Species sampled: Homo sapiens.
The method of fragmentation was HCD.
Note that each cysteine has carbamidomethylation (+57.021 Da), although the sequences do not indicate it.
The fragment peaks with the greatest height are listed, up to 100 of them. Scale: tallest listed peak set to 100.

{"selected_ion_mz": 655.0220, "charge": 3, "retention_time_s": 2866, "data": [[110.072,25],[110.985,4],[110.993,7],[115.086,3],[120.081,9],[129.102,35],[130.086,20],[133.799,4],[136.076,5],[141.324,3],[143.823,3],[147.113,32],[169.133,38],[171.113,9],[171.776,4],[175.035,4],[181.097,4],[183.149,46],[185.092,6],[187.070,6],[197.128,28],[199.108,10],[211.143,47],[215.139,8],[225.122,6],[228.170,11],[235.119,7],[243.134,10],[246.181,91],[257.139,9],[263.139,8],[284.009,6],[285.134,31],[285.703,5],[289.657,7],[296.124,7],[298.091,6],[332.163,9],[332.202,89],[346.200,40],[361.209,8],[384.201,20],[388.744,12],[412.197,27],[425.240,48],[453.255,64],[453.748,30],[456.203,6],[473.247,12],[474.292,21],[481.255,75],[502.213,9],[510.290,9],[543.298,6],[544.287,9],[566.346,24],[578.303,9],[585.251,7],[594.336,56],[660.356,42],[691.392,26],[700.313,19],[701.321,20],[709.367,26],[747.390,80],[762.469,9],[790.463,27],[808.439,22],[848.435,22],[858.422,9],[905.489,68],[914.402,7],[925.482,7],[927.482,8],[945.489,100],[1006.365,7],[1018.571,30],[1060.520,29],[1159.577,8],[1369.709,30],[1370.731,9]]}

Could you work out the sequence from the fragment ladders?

Precursor m/z 655.0220 at 3+ works out to 1962.044 Da neutral mass.

The y ions, taken from the C-terminus, build up from water plus a proton (19.018):
y1 147.113: +128.095 = K
y2 246.181: +99.068 = V
y3 361.209: +115.028 = D
y4 474.292: +113.083 = L/I
y 660.356: +186.064 = a gap consistent with W, or A + D, or E + G
y 747.390: +87.034 = S
y 848.435: +101.045 = T
y 945.489: +97.054 = P
y 1060.520: +115.031 = D
y 1159.577: +99.057 = V
y 1369.709: +210.132 = a gap consistent with L/I + P
End of the y ladder to MH+: 593.34 = residues not identified by this step

b-ion series, N-terminus onward, starting at 1.007 (a proton):
b2 211.143: +210.136 = a gap consistent with L/I + P
b 594.336: +383.193 = residues not identified by this step
b 691.392: +97.056 = P
b 1018.571: +327.179 = residues not identified by this step

From b 691.392, y 1159.577 and the neutral mass: 113.09 = L/I

What the steps support is (210.136 Da)(383.193 Da)PLVDPTS(186.064 Da)LDVK; they leave the rest open. L = Leu or Ile.

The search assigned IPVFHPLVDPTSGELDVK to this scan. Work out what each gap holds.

210.136 Da is IP, whose residues add up to 210.137.
383.193 Da is VFH, whose residues add up to 383.196.
186.064 Da is GE, whose residues add up to 186.064.
Its calculated mass is 1962.046 Da, and the precursor gives 1962.044.

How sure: confident, 99%
Ion assignments: y9 (945.489), y2 (246.181), y7 (747.390), int. PVFH (481.255), b5 (594.336), int. PLVD (425.240), b2 (211.143), a2 (183.149), y6 (660.356), b6++ (346.200), int. PV-CO (169.133), y1-H2O (129.102), y1 (147.113), int. FH (285.134), y13 (1369.709), b9 (1018.571), y10 (1060.520), int. PV (197.128), b6 (691.392), Imm-H (110.072), a5 (566.346), y8 (848.435), y4 (474.292), int. VFH (384.201), y1-NH3 (130.086), y9++ (473.247), y2-H2O (228.170), int. PT (199.108), int. EL (243.134), int. FH-CO (257.139), Imm-F (120.081), int. PT-CO (171.113), y9-H2O (927.482), y11 (1159.577), int. EL-CO (215.139), y3 (361.209), y17++ (925.482), int. HP (235.119), int. EL-H2O (225.122), int. GE (187.070), int. PT-H2O (181.097)